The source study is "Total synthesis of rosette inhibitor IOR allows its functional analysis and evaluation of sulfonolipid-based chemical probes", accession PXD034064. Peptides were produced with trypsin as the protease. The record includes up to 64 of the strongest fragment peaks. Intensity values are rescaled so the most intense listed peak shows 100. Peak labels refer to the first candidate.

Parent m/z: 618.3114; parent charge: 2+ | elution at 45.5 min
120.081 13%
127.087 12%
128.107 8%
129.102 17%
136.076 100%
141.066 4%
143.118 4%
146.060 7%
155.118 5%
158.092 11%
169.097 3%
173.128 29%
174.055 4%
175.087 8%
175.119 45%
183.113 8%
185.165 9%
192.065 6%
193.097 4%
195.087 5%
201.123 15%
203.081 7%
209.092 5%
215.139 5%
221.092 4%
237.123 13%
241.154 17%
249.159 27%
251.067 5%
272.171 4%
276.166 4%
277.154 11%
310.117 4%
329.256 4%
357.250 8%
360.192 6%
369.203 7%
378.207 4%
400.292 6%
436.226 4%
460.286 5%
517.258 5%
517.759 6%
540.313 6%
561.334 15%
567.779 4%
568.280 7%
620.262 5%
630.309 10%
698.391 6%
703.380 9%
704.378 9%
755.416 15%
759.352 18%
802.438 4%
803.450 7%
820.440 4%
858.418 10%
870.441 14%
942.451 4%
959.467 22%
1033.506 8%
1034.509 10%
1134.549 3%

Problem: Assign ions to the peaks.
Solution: 120.081 = imm(F) | 136.076 = imm(Y) | 158.092 = y1-NH3 | 173.128 = internal TV-CO | 175.119 = y1 | 183.113 = internal TV-H2O | 195.087 = internal GH | 201.123 = internal TV | 215.139 = internal LT | 249.159 = a2 | 277.154 = b2 | 360.192 = b3-H2O | 369.203 = y3 | 630.309 = y5 | 759.352 = y6 | 858.418 = y7 | 959.467 = y8

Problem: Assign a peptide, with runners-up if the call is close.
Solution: YLTVENFGHR
Assignment confidence: almost certain, 99%
Other possibilities: n/a